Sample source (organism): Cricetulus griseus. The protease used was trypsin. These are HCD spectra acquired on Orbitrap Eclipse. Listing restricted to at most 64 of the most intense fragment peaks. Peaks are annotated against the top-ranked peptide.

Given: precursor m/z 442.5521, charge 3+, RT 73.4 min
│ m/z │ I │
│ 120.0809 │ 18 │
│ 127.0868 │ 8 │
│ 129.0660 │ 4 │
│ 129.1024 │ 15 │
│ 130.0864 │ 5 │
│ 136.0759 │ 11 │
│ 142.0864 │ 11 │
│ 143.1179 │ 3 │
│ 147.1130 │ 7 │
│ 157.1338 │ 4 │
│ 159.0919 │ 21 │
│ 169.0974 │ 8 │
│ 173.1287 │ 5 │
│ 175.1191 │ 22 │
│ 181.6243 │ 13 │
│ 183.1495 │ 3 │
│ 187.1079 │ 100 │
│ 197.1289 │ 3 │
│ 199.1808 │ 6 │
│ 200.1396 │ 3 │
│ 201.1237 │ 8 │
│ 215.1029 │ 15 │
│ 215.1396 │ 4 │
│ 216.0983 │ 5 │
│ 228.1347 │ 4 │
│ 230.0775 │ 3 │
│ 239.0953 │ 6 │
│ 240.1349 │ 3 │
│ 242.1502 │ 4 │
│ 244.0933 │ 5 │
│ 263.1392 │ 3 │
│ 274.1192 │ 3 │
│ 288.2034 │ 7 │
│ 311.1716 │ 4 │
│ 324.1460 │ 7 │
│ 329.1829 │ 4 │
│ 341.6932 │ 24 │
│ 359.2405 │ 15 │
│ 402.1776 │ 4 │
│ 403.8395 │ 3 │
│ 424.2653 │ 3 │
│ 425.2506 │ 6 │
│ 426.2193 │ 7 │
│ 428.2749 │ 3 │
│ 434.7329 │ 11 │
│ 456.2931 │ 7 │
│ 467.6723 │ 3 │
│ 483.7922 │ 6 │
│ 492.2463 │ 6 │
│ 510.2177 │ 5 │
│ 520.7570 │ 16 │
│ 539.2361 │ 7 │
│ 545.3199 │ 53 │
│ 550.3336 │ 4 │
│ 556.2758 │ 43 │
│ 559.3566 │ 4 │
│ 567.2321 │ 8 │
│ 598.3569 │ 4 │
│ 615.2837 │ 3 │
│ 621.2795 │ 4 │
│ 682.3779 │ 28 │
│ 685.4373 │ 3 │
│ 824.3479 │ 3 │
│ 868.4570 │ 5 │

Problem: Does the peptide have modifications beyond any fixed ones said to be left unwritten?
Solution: Modifications to report: none.

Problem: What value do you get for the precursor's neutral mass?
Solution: 1324.634 Da, i.e. (m/z − 1.00728) × 3.

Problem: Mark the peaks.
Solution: 129.0660 int. AG | 159.0919 Imm-W | 175.1191 y1 | 187.1079 a2 | 215.1029 b2 | 228.1347 int. VAG | 244.0933 int. AGD | 288.2034 y2 | 324.1460 int. WH | 341.6932 y5++ | 359.2405 y3 | 426.2193 y6-NH3++ | 434.7329 y6++ | 492.2463 y7++ | 520.7570 y8++ | 545.3199 y4 | 556.2758 y9++ | 682.3779 y5 | 868.4570 y6

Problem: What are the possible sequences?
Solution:
- DVAGDWHWALR (prob. 0.99)

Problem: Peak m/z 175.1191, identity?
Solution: The ion y1 accounts for m/z 175.1191: the last residue (R), charge 1+.

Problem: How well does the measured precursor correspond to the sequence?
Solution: Error in ppm: +2.4 (calculated m/z 442.5510).

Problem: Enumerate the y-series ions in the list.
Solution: y1, y2, y3, y4, y5, y6, y7, y8 and y9.

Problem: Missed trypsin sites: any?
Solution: The peptide contains none.